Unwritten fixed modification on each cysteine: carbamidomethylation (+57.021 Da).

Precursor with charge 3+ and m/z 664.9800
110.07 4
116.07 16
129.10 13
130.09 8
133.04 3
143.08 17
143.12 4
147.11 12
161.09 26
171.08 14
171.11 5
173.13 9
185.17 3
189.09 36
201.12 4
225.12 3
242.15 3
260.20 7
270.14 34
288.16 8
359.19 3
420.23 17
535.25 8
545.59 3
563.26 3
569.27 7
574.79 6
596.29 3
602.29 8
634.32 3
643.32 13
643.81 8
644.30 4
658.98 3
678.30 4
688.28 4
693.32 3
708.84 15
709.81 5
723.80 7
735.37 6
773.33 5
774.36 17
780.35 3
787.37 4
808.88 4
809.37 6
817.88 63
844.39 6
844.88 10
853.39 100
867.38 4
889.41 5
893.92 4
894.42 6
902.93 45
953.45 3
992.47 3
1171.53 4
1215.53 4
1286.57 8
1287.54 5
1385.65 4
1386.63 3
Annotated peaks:
147.11: y1 +K
260.20: y2 +L
420.23: y3 +C
535.25: y4 +D
634.32: y5 +V
735.37: y6 +T
992.47: y8 +QE
574.79: y9++ +R
643.32: y10++ +H
708.84: y11++ +M
774.36: y12++ +M
817.88: y13++ +S
853.39: y14++ +A
569.27: y14+++
902.93: y15++ +V
602.29: y15+++
953.45: y16++ +T
189.09: b2 +ST
288.16: b3 +V
359.19: b4 +A
867.38: b15++
129.10: y1-H2O
130.09: y1-NH3
809.37: y13-NH3++
844.39: y14-H2O++
844.88: y14-NH3++
893.92: y15-H2O++
894.42: y15-NH3++
171.08: b2-H2O
270.14: b3-H2O
161.09: a2
658.98: precursor-H2O+++
143.12: int. VA-CO
171.11: int. VA
173.13: int. TV-CO
201.12: int. TV
110.07: imm(H)
133.04: imm(C(cam))
Hits:
1. STVASMMHRQETVDCLK, probability 0.99
Elemental formula: C80H137N25O28S3; Monoisotopic mass: 1991.9227 Da; Precursor error: -2.3 ppm; Intensity explained: 80%; Bonds covered: 15 of 16; Neutral mass: 1991.918 Da

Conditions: Organisms in this study: Homo sapiens and Mus musculus. The sample: strain: C57BL/6; material: cerebellum; genotype: wild type; extract: whole tissue lysate (8 M urea); method: Orbitrap Exploris 480. Enzymatic digestion was performed using trypsin. These are HCD spectra.